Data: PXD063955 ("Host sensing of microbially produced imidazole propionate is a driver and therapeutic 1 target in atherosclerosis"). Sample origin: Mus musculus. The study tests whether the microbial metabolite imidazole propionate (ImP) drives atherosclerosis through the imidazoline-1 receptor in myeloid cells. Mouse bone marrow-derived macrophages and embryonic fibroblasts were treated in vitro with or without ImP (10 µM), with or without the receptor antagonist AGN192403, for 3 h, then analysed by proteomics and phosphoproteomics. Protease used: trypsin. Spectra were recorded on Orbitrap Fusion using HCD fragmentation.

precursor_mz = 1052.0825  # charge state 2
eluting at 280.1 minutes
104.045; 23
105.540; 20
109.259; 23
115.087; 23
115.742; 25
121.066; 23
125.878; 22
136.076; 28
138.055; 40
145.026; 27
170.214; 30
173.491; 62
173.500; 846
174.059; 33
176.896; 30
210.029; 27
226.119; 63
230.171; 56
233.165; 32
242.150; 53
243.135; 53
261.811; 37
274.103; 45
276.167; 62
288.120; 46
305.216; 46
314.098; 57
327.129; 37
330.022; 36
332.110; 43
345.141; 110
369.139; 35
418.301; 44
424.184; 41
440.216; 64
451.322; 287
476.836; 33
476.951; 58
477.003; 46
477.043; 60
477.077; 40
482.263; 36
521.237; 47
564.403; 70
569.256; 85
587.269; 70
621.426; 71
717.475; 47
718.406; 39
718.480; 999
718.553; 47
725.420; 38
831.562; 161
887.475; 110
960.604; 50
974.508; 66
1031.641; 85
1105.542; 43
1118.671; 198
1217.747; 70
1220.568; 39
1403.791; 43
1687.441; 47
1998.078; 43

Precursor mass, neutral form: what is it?
Neutral mass = 2 × (m/z − 1.00728) = 2102.150 Da.

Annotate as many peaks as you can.
ion	m/z
y1	451.322
y2	564.403
y3	621.426
y4	718.480
y5	831.562
y6	960.604
y7	1031.641
y8	1118.671
y9	1217.747
y11	1403.791
b3	274.103
b4	345.141
b6	587.269
b4-H2O	327.129
b5-H2O	440.216
b6-H2O	569.256
internal GAL	242.150
internal LE	243.135
internal SAE	288.120
intact tag	305.216

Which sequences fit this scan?
SEGALELADVSAELPGLK(+304.21)
Est. probability: 0.99